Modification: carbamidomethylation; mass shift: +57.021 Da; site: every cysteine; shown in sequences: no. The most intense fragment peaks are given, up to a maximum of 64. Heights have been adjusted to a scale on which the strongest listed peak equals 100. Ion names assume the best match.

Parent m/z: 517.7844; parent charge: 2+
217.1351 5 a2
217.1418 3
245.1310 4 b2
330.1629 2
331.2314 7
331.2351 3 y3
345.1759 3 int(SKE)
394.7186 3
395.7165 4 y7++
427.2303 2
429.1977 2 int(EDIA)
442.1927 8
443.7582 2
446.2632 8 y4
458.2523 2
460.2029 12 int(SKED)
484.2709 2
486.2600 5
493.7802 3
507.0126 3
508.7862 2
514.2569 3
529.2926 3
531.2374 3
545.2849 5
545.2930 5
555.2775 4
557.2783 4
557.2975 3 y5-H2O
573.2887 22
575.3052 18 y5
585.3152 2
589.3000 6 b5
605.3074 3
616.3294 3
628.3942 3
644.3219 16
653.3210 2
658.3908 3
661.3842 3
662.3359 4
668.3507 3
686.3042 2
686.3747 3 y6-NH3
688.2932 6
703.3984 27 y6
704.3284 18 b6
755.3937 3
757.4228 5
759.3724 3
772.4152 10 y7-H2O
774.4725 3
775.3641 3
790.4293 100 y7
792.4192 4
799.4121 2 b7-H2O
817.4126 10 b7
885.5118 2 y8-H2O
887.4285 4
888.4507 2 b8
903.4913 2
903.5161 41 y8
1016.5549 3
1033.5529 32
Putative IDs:
* MLSKEDIAK (prob. 99%)
Elemental formula: C44H79N11O15S | Calculated mass: 1033.5478 Da | Precursor mass error: +6.2 ppm | Bonds covered: 8 of 8 | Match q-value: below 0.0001 | Measured neutral mass: 1033.554 Da

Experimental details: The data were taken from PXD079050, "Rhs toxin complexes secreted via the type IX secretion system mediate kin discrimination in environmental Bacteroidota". The sample was sourced from Chryseobacterium nematophagum. Recorded for this sample: material: culture supernatant (secreted proteins); time: overnight culture; extract: TCA precipitation. The proteins were cleaved with trypsin. Recorded on timsTOF HT.